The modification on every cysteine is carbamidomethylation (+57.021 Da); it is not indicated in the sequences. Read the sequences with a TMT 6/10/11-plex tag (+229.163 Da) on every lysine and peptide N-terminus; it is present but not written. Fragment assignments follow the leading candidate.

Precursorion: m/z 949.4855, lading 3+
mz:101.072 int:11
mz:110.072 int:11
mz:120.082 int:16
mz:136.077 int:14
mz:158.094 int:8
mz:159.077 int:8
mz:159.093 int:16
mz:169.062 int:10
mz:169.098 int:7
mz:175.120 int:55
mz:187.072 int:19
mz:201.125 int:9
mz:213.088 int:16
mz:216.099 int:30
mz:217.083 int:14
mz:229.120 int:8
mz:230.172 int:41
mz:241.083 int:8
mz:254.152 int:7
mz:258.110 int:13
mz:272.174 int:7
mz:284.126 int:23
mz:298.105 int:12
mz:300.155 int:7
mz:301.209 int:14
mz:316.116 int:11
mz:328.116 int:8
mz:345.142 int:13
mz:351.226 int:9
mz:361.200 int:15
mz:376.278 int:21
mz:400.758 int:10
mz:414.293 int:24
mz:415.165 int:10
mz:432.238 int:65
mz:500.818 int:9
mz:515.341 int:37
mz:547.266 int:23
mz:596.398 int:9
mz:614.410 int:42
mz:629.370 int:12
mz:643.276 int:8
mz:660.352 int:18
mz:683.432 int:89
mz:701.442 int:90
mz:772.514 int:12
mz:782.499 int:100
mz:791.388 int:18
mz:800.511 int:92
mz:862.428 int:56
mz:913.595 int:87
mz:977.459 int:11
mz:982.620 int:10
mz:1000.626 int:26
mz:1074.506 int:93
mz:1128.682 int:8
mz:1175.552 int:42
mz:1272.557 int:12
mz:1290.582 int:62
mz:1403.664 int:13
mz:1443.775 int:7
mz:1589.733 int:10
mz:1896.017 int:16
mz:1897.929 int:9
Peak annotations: 782.499: b6-H2O, 1074.506: y9, 800.511: b6, 701.442: b5, 683.432: b5-H2O, 913.595: b7, 432.238: y3, 1290.582: y11, 862.428: y7, 175.120: y1, 614.410: b4, 1175.552: y10, 230.172: intact tag, 515.341: b3, 216.099: int SQ, 1000.626: b8, 414.293: b2, 284.126: int PDA, 547.266: y4, 187.072: int EG, 791.388: y6, 660.352: y5, 213.088: int PD, 159.093: W immonium, 361.200: y2, 301.209: b1, 217.083: int DT, 1403.664: y12, 258.110: int QE, 345.142: int SQE, 298.105: int EGE-H2O, 772.514: a6, 101.072: Q immonium, 977.459: y8, 316.116: int EGE, 1589.733: y14, 415.165: int PDAM, 169.062: int EG-H2O, 982.620: b8-H2O, 596.398: b4-H2O, 201.125: int TV, 1128.682: b9, 229.120: int LD, 159.077: int EG-CO, 158.094: y1-NH3, 643.276: int PDAMID, 300.155: int GEL
Rank 1: ALTVSVLSQEGELDTPDAMIDAWR
Conf.: 0.99
Could also be: none close
Molecular formula: C121[13C]4H201N30[15N]O42S | Mass error: -0.8 ppm | Protein match: NAD-glutamate dehydrogenase (gudB, Q0KBX7) | Location: 1554-1577 | Precursor neutral mass: 2845.435 Da | Stretches of unproven order: G11-E12

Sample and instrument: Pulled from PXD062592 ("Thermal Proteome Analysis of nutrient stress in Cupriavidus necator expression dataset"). Organism of origin: Cupriavidus necator H16. Conditions of this sample: strain: H16; material: cells. The protease used was trypsin. The data come from Q Exactive. Multiply charged fragments may be listed at their singly charged m/z, since the data were charge-deconvoluted.